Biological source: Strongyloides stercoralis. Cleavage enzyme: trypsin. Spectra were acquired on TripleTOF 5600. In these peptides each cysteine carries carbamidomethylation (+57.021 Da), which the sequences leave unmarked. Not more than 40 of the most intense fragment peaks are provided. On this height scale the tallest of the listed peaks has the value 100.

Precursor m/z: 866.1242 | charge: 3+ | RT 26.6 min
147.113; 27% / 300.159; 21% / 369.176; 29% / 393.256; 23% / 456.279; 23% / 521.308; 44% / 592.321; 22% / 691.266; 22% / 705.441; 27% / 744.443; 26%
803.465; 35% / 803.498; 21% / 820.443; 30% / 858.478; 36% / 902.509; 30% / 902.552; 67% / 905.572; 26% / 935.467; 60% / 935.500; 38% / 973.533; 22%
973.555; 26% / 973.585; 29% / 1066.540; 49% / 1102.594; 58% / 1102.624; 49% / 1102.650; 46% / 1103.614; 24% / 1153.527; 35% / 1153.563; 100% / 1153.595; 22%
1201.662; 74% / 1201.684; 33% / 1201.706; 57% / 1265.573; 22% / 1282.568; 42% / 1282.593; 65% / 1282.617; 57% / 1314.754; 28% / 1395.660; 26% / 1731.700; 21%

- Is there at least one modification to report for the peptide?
  No reportable modification.

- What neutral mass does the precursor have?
  2595.351 Da; that is (m/z − 1.00728) times 3.

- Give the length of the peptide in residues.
  It contains 23 residues.

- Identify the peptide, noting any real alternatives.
  KVLDYLAVAEVIESMDDLAQFVK (high)

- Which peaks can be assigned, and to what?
  147.113 -> y1, 300.159 -> int(VAE), 393.256 -> y3, 456.279 -> b4, 521.308 -> y4, 705.441 -> y6, 803.465 -> b7, 820.443 -> y7, 902.552 -> b8, 935.467 -> y8, 973.585 -> b9, 1066.540 -> y9, 1102.624 -> b10, 1153.563 -> y10, 1201.684 -> b11, 1265.573 -> y11-NH3, 1282.593 -> y11, 1314.754 -> b12, 1395.660 -> y12

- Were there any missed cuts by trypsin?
  The chain stayed uncut after K1, which makes 1.

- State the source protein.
  Vinculin (A0AAF5DQA0), residues 292 to 314; number of other genes with the same peptide: 2.

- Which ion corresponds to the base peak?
  The signal at m/z 1153.563 corresponds to y10, namely the last 10 residues (SMDDLAQFVK), charge 1+.